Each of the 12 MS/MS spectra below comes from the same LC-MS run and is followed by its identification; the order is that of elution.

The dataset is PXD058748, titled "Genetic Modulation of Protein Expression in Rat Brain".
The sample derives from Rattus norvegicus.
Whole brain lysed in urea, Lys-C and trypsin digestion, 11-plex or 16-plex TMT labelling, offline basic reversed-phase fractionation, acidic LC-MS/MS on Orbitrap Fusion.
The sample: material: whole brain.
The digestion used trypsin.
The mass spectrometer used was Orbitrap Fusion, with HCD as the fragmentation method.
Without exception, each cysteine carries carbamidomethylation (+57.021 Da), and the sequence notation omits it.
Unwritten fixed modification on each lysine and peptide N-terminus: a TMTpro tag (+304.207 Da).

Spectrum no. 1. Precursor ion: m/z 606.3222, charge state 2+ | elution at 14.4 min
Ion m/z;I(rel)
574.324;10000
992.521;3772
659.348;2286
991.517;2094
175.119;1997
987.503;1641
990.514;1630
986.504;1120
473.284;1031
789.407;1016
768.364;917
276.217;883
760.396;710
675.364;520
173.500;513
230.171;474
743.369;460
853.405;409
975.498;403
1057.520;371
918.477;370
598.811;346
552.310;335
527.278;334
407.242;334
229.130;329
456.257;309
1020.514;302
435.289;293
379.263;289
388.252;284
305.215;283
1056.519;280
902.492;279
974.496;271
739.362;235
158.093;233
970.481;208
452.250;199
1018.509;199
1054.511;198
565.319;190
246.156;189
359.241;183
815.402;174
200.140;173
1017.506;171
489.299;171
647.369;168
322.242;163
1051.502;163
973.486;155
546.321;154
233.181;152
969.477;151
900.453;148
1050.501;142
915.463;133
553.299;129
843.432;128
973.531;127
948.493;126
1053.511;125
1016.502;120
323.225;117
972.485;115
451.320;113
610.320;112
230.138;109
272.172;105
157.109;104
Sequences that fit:
  M[Oxidation]TGENIAR, probability 0.99
Formula: C43[13C]7H87N13[15N]2O17S
Observed mass: 1210.630 Da
Order not shown by the fragments: none
Marked peaks: 574.324 [parent-CH4SO++], 659.348 [y6], 175.119 [y1], 473.284 [y4], 789.407 [b5-CH4SO], 760.396 [y7], 675.364 [b4-CH4SO], 743.369 [y7-NH3], 853.405 [b5], 229.130 [y2-NH3], 456.257 [y4-NH3], 305.215 [tag ion], 902.492 [b6-CH4SO], 739.362 [b4], 158.093 [y1-NH3], 452.250 [b1], 246.156 [y2], 359.241 [y3], 489.299 [b2-CH4SO], 546.321 [b3-CH4SO], 553.299 [b2], 973.531 [b7-CH4SO], 610.320 [b3], 157.109 [y1-H2O]

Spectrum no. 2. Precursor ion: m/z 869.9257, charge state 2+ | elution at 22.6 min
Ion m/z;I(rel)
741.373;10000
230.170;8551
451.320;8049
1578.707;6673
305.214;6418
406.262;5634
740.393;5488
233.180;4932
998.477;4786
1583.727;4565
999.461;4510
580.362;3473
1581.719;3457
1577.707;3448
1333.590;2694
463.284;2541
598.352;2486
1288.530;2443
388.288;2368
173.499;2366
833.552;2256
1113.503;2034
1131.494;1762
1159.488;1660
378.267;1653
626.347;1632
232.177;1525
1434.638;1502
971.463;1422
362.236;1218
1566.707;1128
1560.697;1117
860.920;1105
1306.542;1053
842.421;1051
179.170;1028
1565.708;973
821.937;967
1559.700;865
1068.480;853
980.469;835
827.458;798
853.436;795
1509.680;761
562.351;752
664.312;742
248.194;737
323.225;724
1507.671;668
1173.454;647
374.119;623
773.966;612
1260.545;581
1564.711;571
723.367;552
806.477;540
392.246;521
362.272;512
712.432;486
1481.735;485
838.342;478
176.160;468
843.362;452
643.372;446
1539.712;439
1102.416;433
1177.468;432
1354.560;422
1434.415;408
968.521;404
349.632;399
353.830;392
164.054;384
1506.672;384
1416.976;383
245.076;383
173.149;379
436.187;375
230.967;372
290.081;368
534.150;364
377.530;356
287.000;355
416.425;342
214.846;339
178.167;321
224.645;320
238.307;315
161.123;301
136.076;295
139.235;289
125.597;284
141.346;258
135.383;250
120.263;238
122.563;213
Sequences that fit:
  TGYDEECEK, probability 0.99
Formula: C61[13C]14H117N13[15N]4O27S
Observed mass: 1737.837 Da
Order not shown by the fragments: none
Marked peaks: 741.373 [b4], 451.320 [y1], 305.214 [tag ion], 406.262 [b1], 740.393 [y3], 998.477 [y5], 999.461 [b6], 580.362 [y2], 1333.590 [y8], 463.284 [b2], 598.352 [a3], 1288.530 [b8], 1113.503 [y6], 1131.494 [a7], 1159.488 [b7], 378.267 [a1], 626.347 [b3], 971.463 [a6], 860.920 [parent-H2O++], 980.469 [y5-H2O], 562.351 [y2-H2O], 374.119 [internal DEE], 1260.545 [a8], 723.367 [b4-H2O], 245.076 [internal DE], 290.081 [internal EC], 534.150 [internal DEEC], 136.076 [Y immonium]

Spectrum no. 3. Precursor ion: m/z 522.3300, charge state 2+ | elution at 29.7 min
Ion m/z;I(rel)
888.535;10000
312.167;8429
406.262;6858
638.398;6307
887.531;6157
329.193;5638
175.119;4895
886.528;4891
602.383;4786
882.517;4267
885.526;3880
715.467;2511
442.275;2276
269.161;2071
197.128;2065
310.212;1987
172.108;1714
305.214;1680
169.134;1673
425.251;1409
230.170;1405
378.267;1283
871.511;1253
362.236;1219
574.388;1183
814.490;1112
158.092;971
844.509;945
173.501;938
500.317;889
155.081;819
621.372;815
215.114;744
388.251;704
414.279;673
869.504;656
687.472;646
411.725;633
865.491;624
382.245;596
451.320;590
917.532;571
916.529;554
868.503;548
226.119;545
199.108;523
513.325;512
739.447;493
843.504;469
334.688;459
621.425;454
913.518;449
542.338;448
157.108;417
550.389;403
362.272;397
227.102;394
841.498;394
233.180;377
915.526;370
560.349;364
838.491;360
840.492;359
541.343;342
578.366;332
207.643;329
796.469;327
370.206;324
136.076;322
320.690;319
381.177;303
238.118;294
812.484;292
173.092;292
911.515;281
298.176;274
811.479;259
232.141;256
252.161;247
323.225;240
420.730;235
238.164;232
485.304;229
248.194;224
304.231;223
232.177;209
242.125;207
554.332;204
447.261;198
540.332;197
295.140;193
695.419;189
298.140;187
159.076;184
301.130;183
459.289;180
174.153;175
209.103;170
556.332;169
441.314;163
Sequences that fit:
  TPVLPGR, probability 0.98
Formula: C41[13C]7H83N11[15N]2O12
Observed mass: 1042.645 Da
Order not shown by the fragments: none
Marked peaks: 312.167 [y3-NH3], 406.262 [b1], 638.398 [y6], 329.193 [y3], 175.119 [y1], 602.383 [b3], 715.467 [b4], 442.275 [y4], 197.128 [internal PV], 310.212 [internal PVL], 305.214 [tag ion], 169.134 [internal PV-CO], 425.251 [y4-NH3], 378.267 [a1], 574.388 [a3], 158.092 [y1-NH3], 155.081 [internal PG], 621.372 [y6-NH3], 215.114 [y2-NH3], 687.472 [a4], 513.325 [parent-H2O++], 157.108 [y1-H2O], 541.343 [y5], 232.141 [y2], 485.304 [b2-H2O]

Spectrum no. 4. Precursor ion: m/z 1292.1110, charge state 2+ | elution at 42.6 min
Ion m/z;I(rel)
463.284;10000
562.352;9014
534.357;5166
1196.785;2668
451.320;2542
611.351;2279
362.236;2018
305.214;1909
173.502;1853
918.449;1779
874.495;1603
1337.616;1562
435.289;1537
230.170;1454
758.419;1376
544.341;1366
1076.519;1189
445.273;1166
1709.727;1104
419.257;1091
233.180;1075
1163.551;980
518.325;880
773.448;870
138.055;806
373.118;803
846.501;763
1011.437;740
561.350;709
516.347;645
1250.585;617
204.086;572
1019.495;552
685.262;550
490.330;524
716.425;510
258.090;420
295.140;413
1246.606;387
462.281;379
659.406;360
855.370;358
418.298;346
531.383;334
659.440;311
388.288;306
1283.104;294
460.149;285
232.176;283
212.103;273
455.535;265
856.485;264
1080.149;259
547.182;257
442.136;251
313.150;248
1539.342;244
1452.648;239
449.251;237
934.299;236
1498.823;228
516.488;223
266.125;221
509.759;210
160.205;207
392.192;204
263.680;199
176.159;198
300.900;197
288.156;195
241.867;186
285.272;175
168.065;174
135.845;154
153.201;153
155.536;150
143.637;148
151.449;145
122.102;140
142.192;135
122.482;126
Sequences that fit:
  GTVPGGTPCDSSSGTCFCK, probability 0.99
Formula: C94[13C]14H173N25[15N]4O37S3
Observed mass: 2582.207 Da
Order not shown by the fragments: P8-C9
Marked peaks: 463.284 [b2], 562.352 [b3], 534.357 [a3], 451.320 [y1], 611.351 [y2], 362.236 [b1], 305.214 [tag ion], 918.449 [y4], 874.495 [b7], 1337.616 [y9], 435.289 [a2], 758.419 [y3], 544.341 [b3-H2O], 1076.519 [y6], 445.273 [b2-H2O], 1709.727 [y12], 1163.551 [y7], 773.448 [b6], 373.118 [internal PCD], 846.501 [a7], 1011.437 [y16++], 1250.585 [y8], 1019.495 [y5], 716.425 [b5], 258.090 [internal PC], 1246.606 [b10], 659.406 [b4], 855.370 [y12++], 1283.104 [parent-H2O++], 460.149 [internal PCDS], 212.103 [internal PGG], 856.485 [b7-H2O], 547.182 [internal PCDSS], 313.150 [internal PGGT], 1452.648 [y10]

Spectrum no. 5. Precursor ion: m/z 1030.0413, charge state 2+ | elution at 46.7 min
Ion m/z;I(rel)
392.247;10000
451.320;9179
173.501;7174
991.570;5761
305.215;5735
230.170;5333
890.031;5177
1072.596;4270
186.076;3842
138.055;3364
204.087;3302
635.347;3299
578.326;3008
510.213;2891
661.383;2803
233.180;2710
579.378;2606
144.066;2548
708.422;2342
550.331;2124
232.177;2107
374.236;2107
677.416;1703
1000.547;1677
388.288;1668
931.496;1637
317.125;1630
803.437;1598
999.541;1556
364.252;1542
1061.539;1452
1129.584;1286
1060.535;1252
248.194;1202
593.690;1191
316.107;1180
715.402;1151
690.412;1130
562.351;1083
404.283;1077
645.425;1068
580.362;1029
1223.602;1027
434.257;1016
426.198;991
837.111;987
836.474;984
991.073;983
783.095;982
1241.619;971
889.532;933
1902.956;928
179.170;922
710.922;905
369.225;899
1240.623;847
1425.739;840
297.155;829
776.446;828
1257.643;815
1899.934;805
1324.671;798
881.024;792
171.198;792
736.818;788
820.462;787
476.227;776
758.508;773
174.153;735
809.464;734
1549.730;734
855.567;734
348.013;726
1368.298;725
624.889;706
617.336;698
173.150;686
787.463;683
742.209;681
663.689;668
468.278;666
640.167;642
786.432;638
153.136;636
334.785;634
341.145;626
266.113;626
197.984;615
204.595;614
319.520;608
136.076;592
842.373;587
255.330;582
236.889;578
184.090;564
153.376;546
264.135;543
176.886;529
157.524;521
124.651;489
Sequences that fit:
  SWGPAQEYQEQK, probability 0.99
Formula: C80[13C]14H141N19[15N]4O28
Observed mass: 2058.068 Da
Order not shown by the fragments: P4-A5
Marked peaks: 392.247 [b1], 451.320 [y1], 305.215 [tag ion], 635.347 [b3], 578.326 [b2], 579.378 [y2], 708.422 [y3], 550.331 [a2], 1000.547 [y5 iso1], 931.496 [b6], 803.437 [b5], 999.541 [y5], 364.252 [a1], 1061.539 [b7 iso1], 1060.535 [b7], 690.412 [y3-H2O], 562.351 [y2-NH3], 1223.602 [b8], 426.198 [internal PAQE], 836.474 [y4], 297.155 [internal PAQ], 617.336 [b3-H2O], 136.076 [Y immonium]

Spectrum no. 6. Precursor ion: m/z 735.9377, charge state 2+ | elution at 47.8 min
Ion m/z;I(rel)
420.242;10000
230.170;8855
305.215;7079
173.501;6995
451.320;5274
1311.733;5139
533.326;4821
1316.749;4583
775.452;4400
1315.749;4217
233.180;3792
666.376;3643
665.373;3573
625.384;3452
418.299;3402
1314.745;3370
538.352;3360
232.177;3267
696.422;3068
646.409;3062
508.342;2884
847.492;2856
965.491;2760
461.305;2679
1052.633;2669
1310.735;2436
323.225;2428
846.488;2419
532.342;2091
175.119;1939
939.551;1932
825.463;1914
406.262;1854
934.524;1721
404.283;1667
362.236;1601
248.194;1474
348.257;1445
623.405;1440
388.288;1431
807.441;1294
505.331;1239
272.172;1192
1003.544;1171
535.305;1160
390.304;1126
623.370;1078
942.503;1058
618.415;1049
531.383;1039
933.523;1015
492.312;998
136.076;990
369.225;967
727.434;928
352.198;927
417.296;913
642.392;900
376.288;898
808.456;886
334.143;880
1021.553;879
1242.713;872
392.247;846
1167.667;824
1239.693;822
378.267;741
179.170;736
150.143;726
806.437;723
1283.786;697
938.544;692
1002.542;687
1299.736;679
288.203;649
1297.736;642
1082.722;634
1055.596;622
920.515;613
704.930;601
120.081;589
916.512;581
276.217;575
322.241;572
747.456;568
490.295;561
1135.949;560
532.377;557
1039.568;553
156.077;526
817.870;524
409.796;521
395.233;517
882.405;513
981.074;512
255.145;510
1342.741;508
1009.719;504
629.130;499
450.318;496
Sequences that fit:
  DLLEASSK, probability 0.99
Formula: C52[13C]14H113N11[15N]4O21
Observed mass: 1469.861 Da
Order not shown by the fragments: none
Marked peaks: 420.242 [b1], 305.215 [tag ion], 451.320 [y1], 533.326 [b2], 775.452 [b4], 625.384 [y3], 538.352 [y2], 696.422 [y4], 646.409 [b3], 846.488 [b5], 825.463 [y5], 505.331 [a2], 618.415 [a3], 933.523 [b6], 392.247 [a1], 938.544 [y6], 1002.542 [b7-H2O], 747.456 [a4]

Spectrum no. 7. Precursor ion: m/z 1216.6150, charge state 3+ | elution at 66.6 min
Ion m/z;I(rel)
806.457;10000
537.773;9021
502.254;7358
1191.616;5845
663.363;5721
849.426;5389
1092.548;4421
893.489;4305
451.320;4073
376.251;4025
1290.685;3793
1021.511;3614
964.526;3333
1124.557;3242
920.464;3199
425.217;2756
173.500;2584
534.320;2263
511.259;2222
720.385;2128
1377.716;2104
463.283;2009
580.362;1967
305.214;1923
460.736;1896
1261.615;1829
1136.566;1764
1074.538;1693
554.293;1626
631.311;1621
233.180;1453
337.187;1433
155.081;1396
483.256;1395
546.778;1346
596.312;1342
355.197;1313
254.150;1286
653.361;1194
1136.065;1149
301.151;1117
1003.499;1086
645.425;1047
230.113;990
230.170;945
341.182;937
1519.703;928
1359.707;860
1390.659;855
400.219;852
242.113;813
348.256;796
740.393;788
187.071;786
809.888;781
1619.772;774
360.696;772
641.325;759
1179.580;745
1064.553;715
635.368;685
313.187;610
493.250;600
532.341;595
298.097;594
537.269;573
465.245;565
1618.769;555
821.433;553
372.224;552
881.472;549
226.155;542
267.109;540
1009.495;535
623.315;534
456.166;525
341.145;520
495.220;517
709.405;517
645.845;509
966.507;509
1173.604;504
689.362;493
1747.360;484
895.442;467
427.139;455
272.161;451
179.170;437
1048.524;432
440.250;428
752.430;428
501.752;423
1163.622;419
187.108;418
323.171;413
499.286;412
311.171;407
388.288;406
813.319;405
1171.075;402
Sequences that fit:
  ASAEGEATAVVSPGVTQAVVEEHCASPEEK, probability 0.99
Formula: C142[13C]14H253N37[15N]4O56S
Observed mass: 3646.823 Da
Order not shown by the fragments: P13-V15, T16-V19
Marked peaks: 806.457 [y4], 1191.616 [b10], 663.363 [b4], 849.426 [b6], 1092.548 [b9], 893.489 [y5], 451.320 [y1], 376.251 [b1], 1290.685 [b11], 1021.511 [b8], 964.526 [y6], 1124.557 [y7], 920.464 [b7], 534.320 [b3], 720.385 [b5], 1377.716 [b12], 463.283 [b2], 580.362 [y2], 305.214 [tag ion], 1261.615 [y8], 1136.566 [y18++ iso1], 1074.538 [b9-H2O], 554.293 [internal PGVTQA], 631.311 [y8++], 155.081 [internal PG], 483.256 [internal PGVTQ], 355.197 [internal PGVT], 254.150 [internal PGV], 1136.065 [y18++], 301.151 [internal TQA], 1003.499 [b8-H2O], 230.113 [internal TQ], 341.182 [internal VSPG], 1519.703 [y10], 1359.707 [b12-H2O], 1390.659 [y9], 400.219 [internal VTQA], 242.113 [internal SPG], 348.256 [a1], 187.071 [internal EG], 809.888 [y11++], 1619.772 [y11 iso1], 1179.580 [y19++], 1064.553 [a9], 635.368 [a4], 298.097 [internal HC], 1618.769 [y11], 821.433 [a6], 267.109 [internal EH], 1009.495 [y15++], 456.166 [internal HCAS], 495.220 [internal VEEH], 709.405 [y3], 1173.604 [b10-H2O], 427.139 [internal EHC], 272.161 [internal TAV], 1163.622 [a10], 187.108 [internal VS], 1171.075 [y19-NH3++]

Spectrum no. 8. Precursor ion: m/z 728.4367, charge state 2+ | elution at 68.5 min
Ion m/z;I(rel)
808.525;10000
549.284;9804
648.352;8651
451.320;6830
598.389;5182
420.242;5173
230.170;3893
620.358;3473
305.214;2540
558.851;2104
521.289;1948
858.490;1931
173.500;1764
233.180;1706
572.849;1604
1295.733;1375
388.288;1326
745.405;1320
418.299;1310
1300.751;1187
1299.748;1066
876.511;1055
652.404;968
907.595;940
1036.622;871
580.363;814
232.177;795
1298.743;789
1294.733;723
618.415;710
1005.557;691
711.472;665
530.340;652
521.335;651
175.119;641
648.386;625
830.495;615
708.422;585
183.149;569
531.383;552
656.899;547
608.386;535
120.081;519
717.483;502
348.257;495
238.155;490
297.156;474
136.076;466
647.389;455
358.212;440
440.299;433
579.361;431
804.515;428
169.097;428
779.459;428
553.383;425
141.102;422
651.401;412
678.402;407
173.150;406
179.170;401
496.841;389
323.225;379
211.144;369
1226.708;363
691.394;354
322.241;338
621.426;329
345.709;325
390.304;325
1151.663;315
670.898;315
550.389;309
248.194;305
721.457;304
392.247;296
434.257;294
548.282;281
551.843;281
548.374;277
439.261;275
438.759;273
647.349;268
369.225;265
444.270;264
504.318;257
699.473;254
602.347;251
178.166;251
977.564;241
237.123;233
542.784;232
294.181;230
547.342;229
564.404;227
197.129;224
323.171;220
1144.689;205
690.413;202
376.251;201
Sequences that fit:
  DEVPIFK, probability 0.99
Formula: C56[13C]14H112N10[15N]4O18
Observed mass: 1454.859 Da
Order not shown by the fragments: none
Marked peaks: 808.525 [y4], 549.284 [b2], 648.352 [b3], 451.320 [y1], 598.389 [y2], 420.242 [b1], 620.358 [a3], 305.214 [tag ion], 521.289 [a2], 858.490 [b5], 745.405 [b4], 907.595 [y5], 1005.557 [b6], 711.472 [y3], 830.495 [a5], 183.149 [internal PI-CO], 120.081 [F immonium], 358.212 [internal PIF], 211.144 [internal PI], 392.247 [a1], 977.564 [a6], 197.129 [internal VP]

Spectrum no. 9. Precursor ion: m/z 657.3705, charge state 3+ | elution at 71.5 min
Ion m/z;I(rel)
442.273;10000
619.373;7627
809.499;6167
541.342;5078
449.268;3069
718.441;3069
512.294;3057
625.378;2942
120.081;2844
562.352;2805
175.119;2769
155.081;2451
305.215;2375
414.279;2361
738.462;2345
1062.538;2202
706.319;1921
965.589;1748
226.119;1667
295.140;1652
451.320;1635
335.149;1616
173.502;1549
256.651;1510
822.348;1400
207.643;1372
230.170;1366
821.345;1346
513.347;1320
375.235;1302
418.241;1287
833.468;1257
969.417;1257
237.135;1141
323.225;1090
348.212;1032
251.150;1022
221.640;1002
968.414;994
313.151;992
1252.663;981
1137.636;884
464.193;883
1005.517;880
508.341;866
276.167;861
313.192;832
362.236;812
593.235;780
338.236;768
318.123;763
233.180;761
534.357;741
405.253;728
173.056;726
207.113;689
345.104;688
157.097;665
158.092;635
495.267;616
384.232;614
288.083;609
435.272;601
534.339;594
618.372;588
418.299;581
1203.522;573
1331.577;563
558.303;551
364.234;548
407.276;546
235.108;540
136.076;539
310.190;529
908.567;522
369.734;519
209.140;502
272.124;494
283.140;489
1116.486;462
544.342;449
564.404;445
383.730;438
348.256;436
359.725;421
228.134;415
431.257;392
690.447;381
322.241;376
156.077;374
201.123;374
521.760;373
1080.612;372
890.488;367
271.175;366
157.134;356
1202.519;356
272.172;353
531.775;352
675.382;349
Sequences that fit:
  GSLGVDGDGVALLHVTR, probability 0.99
Formula: C79[13C]7H145N23[15N]2O27
Observed mass: 1969.090 Da
Order not shown by the fragments: none
Marked peaks: 619.373 [b4], 809.499 [y7], 449.268 [b2], 718.441 [b5], 512.294 [y4], 625.378 [y5], 562.352 [b3], 175.119 [y1], 305.215 [tag ion], 738.462 [y6], 1062.538 [b9], 965.589 [y9], 256.651 [y4++], 375.235 [y3], 833.468 [b6], 237.135 [internal HV], 251.150 [internal LH], 1252.663 [y12], 1137.636 [y11], 1005.517 [b8], 276.167 [y2], 313.192 [y5++], 362.236 [b1], 534.357 [a3], 405.253 [y7++], 173.056 [internal DG], 345.104 [internal DGDG], 157.097 [internal GV], 158.092 [y1-NH3], 495.267 [y4-NH3], 288.083 [internal DGD], 435.272 [internal ALLH], 364.234 [internal LLH], 908.567 [y8], 369.734 [y6++], 209.140 [internal HV-CO], 272.124 [internal GVD], 544.342 [b3-H2O], 228.134 [internal GVA], 431.257 [b2-H2O], 690.447 [a5], 201.123 [internal SL], 1080.612 [y10], 890.488 [b7]
Further peaks fit a co-eluting peptide: HVPGASFFDIEECR, charge 3, m/z 656.66; its peaks: 335.149 [y2], 464.193 [y3], 541.342 [b2], 593.235 [y4], 706.319 [y5], 821.345 [y6], 968.414 [y7], 1202.519 [y9]

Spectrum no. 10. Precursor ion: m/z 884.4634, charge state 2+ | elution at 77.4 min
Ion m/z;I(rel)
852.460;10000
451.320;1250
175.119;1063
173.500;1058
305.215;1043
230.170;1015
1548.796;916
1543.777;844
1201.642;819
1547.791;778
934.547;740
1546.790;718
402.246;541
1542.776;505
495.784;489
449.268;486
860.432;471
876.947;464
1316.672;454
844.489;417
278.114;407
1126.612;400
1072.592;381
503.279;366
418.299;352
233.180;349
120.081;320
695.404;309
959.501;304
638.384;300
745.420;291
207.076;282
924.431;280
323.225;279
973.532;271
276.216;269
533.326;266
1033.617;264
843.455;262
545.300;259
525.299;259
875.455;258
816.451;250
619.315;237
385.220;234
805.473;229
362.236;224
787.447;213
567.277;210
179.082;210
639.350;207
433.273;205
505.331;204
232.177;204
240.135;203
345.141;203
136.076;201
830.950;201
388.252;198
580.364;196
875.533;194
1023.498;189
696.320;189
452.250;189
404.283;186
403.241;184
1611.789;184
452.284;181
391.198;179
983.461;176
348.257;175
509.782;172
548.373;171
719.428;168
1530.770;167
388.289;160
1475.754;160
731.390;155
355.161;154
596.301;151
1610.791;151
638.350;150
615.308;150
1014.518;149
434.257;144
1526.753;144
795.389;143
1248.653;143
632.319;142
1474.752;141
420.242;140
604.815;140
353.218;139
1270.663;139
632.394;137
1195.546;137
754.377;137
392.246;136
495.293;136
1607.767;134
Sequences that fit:
  M[Oxidation]DEVEVLTENLR, probability 0.90
Formula: C68[13C]7H127N17[15N]2O27S
Observed mass: 1766.912 Da
Order not shown by the fragments: L7-E9, N10-L11
Marked peaks: 852.460 [parent-CH4SO++], 175.119 [y1], 305.215 [tag ion], 1201.642 [y10], 402.246 [y3], 860.432 [b5-CH4SO], 1316.672 [y11], 844.489 [y7], 1072.592 [y9], 503.279 [b2-CH4SO], 959.501 [b6-CH4SO], 745.420 [y6], 924.431 [b5], 973.532 [y8], 875.455 [parent-H2O++], 385.220 [y3-NH3], 567.277 [b2], 1023.498 [b6], 696.320 [b3], 452.250 [b1], 731.390 [b4-CH4SO], 615.308 [y5-NH3], 795.389 [b4], 632.319 [b3-CH4SO]

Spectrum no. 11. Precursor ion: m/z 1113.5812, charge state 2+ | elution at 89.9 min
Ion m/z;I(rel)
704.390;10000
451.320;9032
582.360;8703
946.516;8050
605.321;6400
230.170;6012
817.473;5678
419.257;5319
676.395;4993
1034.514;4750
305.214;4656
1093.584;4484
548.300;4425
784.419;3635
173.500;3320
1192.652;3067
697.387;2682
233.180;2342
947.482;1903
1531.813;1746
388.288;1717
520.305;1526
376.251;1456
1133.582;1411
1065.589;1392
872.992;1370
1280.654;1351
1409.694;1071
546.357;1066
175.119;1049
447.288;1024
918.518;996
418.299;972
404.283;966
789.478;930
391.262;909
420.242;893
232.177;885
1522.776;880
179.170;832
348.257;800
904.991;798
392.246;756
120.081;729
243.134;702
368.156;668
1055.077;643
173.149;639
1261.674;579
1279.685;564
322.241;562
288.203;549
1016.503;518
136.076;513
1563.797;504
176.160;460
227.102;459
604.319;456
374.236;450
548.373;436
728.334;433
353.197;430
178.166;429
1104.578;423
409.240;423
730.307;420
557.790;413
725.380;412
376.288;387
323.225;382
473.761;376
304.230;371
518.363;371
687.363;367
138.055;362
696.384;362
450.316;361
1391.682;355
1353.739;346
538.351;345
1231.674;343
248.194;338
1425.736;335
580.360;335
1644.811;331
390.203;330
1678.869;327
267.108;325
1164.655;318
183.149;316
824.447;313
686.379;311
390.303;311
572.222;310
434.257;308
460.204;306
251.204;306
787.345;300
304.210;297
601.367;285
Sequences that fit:
  NEGVIEFVSYSDMK, probability 0.99
Formula: C87[13C]14H158N18[15N]4O31S
Observed mass: 2225.148 Da
Order not shown by the fragments: none
Marked peaks: 704.390 [b4], 451.320 [y1], 582.360 [y2], 946.516 [b6], 605.321 [b3], 817.473 [b5], 419.257 [b1], 676.395 [a4], 1034.514 [y6], 305.214 [tag ion], 1093.584 [b7], 548.300 [b2], 784.419 [y4], 1192.652 [b8], 697.387 [y3], 947.482 [y5], 520.305 [a2], 1133.582 [y7], 1065.589 [a7], 1280.654 [y8], 1409.694 [y9], 918.518 [a6], 789.478 [a5], 391.262 [a1], 1522.776 [y10], 120.081 [F immonium], 243.134 [internal IE], 1261.674 [b9-H2O], 1279.685 [b9], 1016.503 [y6-H2O], 136.076 [Y immonium], 1104.578 [parent-H2O++], 687.363 [b4-NH3], 1391.682 [y9-H2O], 1644.811 [b12], 390.203 [internal IEF], 1678.869 [y12], 1164.655 [a8], 686.379 [b4-H2O]

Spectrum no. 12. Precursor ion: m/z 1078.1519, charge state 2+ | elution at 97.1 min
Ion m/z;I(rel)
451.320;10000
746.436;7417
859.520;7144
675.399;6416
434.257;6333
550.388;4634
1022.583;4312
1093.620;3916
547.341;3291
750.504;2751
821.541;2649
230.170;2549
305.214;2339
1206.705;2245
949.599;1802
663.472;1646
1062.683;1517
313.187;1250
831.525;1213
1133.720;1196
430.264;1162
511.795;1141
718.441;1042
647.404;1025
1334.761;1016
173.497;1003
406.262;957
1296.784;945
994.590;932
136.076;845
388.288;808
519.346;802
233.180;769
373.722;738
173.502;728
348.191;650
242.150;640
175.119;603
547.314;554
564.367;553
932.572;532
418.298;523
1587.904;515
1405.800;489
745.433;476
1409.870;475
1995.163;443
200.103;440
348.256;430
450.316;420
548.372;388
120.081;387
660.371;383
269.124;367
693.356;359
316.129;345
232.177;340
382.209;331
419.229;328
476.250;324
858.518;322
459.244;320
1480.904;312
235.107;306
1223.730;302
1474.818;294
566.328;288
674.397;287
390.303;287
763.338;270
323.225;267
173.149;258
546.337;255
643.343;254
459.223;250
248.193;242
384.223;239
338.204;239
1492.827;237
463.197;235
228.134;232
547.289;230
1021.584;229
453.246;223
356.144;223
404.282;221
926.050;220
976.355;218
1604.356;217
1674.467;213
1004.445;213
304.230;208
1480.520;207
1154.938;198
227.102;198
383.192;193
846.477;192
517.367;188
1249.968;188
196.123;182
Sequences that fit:
  ELQALYALQASIVK, probability 0.99
Formula: C87[13C]14H169N19[15N]4O27
Observed mass: 2154.289 Da
Order not shown by the fragments: none
Marked peaks: 451.320 [y1], 746.436 [b4], 859.520 [b5], 675.399 [b3], 434.257 [b1], 550.388 [y2], 1022.583 [b6], 1093.620 [b7], 547.341 [b2], 750.504 [y4], 821.541 [y5], 305.214 [tag ion], 1206.705 [b8], 949.599 [y6], 663.472 [y3], 1062.683 [y7], 313.187 [internal LQA], 831.525 [a5], 1133.720 [y8], 718.441 [a4], 647.404 [a3], 1334.761 [b9], 406.262 [a1], 1296.784 [y9], 994.590 [a6], 136.076 [Y immonium], 519.346 [a2], 348.191 [internal ALY], 242.150 [internal LQ], 932.572 [y6-NH3], 1587.904 [b12-H2O], 1405.800 [b10], 1409.870 [y10], 200.103 [internal QA], 419.229 [internal ALYA], 476.250 [internal QALY], 1480.904 [y11], 235.107 [internal YA], 1474.818 [b11-H2O], 384.223 [internal ALQA], 1492.827 [b11]